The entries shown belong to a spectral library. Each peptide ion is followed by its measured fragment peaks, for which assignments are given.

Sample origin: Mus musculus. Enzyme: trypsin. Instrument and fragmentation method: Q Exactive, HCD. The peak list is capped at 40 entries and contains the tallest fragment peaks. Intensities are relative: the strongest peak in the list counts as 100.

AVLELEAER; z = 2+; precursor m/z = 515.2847
120.081 / 56
129.102 / 46
130.087 / 20
131.081 / 24
133.086 / 15
136.076 / 100
143.118 / 39 a2
144.102 / 17
147.113 / 23
158.092 / 21 y1-NH3
159.077 / 42
169.097 / 9
171.113 / 22 b2
175.119 / 99 y1
183.113 / 10
183.149 / 12
185.092 / 13
191.117 / 11
200.139 / 12
201.124 / 12
215.139 / 15
230.113 / 34
235.144 / 26
243.135 / 13
257.159 / 13
276.156 / 11
288.204 / 10
304.162 / 14 y2
340.188 / 9
341.174 / 9
472.285 / 12
486.293 / 36
499.281 / 11
504.241 / 9 y4
588.340 / 10
617.327 / 27 y5
654.382 / 32
746.368 / 20 y6
859.451 / 24 y7
915.489 / 9
Est. probability: 0.99

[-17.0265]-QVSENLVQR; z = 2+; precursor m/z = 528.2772
120.081 / 67
129.102 / 90
130.087 / 27
136.076 / 46
147.113 / 34
158.092 / 15 y1-NH3
168.077 / 22
169.134 / 12
173.128 / 31
175.119 / 100 y1
178.086 / 32
183.113 / 32 a2
187.144 / 28
189.087 / 16
197.127 / 12
199.071 / 18
201.123 / 37
217.066 / 15
217.086 / 22
226.118 / 12
228.133 / 12
240.134 / 11
244.165 / 12
276.071 / 14
286.150 / 12 y2-NH3
288.202 / 33
296.197 / 13
298.139 / 13 b3
303.177 / 31 y2
331.124 / 13 internal SEN
341.219 / 12 internal LVQ
402.245 / 40 y3
470.178 / 14
476.282 / 24
515.330 / 17 y4
629.372 / 29 y5
671.345 / 18
715.452 / 12
742.382 / 21
942.497 / 13
Est. probability: 0.99

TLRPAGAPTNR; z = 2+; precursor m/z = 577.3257
129.066 / 8 internal AG
129.102 / 33
130.087 / 8
147.112 / 12
149.045 / 8
157.109 / 11 y1-H2O
158.092 / 13 y1-NH3
159.112 / 7
175.119 / 58 y1
187.144 / 55 a2
215.139 / 18 b2
216.785 / 19
221.084 / 15
239.094 / 15
253.165 / 11
258.107 / 8
272.135 / 13 y2-NH3
281.051 / 7
285.009 / 15
299.062 / 14
327.214 / 6
343.245 / 11 a3
354.212 / 8 b3-NH3
355.069 / 34
371.239 / 53 b3
453.204 / 8
461.745 / 9 y9-NH3^2
470.237 / 11 y4-NH3
487.262 / 9 y4
555.314 / 20
560.238 / 7
615.322 / 10 y6
639.394 / 10 a7
667.389 / 33 b7
686.355 / 8 y7
766.392 / 7
783.410 / 100 y8
796.420 / 9
922.491 / 10 y9-NH3
979.529 / 9 b10
Est. probability: 0.99

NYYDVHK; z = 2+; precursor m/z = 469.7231
129.102 / 53 y1-H2O
130.086 / 29 y1-NH3
134.027 / 13
136.076 / 100 immonium Y
146.060 / 16
147.113 / 29 y1
155.081 / 7
156.077 / 11
168.077 / 15
173.092 / 7
175.119 / 27
183.149 / 23
186.124 / 8
204.134 / 36
211.143 / 16
213.087 / 12
217.032 / 16
228.170 / 9
233.092 / 16
237.135 / 10
239.113 / 7
244.165 / 10
250.119 / 43 a2
255.109 / 9
266.161 / 20 y2-H2O
272.135 / 80
272.171 / 9
282.217 / 6
284.172 / 28 y2
301.187 / 65
310.115 / 8
332.085 / 11
352.161 / 5 internal DVH
383.240 / 11 y3
397.143 / 9
414.272 / 9
498.266 / 10 y4
515.224 / 6 internal YDVH
661.333 / 17 y5
822.375 / 7
Est. probability: 0.99